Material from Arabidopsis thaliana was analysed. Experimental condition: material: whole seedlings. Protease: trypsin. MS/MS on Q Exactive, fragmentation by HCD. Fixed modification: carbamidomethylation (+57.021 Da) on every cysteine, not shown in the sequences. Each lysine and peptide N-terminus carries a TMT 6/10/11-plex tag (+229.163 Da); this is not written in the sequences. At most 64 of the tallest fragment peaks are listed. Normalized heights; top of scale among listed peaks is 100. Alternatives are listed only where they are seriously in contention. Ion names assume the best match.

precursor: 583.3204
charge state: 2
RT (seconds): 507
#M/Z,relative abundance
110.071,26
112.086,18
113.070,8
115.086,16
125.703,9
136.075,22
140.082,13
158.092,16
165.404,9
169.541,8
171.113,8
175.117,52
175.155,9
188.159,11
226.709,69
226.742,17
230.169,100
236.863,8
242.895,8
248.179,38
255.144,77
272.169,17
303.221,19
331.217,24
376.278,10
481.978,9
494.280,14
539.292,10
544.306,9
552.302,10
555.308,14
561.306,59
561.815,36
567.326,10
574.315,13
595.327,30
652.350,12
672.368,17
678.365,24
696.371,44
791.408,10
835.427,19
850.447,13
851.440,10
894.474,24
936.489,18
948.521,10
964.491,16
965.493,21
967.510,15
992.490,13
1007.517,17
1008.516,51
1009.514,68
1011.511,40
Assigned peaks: {"y1 +R": 175.117, "y2 +P": 272.169, "y6": 672.368, "y7 +Y": 835.427, "b1 +T": 331.217, "b2 +Y": 494.280, "b3 +T": 595.327, "b4 +T": 696.371, "b6 +PT": 894.474, "y1-NH3": 158.092, "y2-NH3": 255.144, "b4-H2O": 678.365, "a1": 303.221, "a3": 567.326, "precursor-H2O++": 574.315, "immonium R-NH3": 112.086, "immonium Y": 136.075, "cleaved tag": 230.169}
Proposed peptide: TYTTPTPR
Certainty: high, 99%
PTMs: only the fixed ones
Elemental formula: C49[13C]4H85N12[15N]O16
Theoretical neutral mass: 1164.6342 Da
Precursor mass error: -6.8 ppm
Explained intensity: 42%
Bonds covered: 6 of 7
Observed mass: 1164.626 Da